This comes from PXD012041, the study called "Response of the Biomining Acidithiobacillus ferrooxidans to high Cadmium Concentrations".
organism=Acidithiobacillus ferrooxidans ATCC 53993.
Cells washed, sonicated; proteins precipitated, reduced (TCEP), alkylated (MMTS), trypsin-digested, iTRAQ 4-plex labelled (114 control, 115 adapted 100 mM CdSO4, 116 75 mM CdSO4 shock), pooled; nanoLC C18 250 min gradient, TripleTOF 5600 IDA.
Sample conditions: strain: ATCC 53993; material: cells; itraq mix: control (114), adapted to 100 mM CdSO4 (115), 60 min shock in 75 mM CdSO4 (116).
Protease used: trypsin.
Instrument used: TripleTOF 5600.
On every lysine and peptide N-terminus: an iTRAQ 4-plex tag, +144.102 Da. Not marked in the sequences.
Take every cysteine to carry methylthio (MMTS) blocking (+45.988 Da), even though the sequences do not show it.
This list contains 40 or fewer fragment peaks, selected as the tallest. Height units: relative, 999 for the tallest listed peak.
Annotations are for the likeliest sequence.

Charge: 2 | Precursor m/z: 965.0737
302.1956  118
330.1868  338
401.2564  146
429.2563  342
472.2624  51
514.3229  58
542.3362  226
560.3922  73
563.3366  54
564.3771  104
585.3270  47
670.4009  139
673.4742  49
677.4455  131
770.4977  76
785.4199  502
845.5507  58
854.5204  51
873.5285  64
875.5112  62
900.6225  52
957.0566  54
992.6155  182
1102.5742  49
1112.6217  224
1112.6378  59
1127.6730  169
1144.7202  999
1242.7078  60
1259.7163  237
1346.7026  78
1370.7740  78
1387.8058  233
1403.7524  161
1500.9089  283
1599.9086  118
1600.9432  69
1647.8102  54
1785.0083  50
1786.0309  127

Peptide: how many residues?
The peptide is 14 residues long.

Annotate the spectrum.
y(3): 560.3922
y(4): 673.4742
y(6): 900.6225
y(8): 1144.7202
y(10): 1387.8058
y(11): 1500.9089
b(2): 330.1868
b(3): 429.2563
b(4): 542.3362
b(5): 670.4009
b(6): 785.4199
y(5)-NH3: 770.4977
y(9)-NH3: 1242.7078
y(10)-NH3: 1370.7740
a(2): 302.1956
a(3): 401.2564

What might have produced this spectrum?
GQVLQDPFLNLLRK (very strong)

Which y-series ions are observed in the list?
y3, y4, y6, y8, y10 and y11.

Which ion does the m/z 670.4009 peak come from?
Ion b(5) is the peak at m/z 670.4009: the first 5 residues (GQVLQ), charge 1+.

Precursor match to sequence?
The deviation from the calculated m/z of 965.0798 is -6.3 ppm.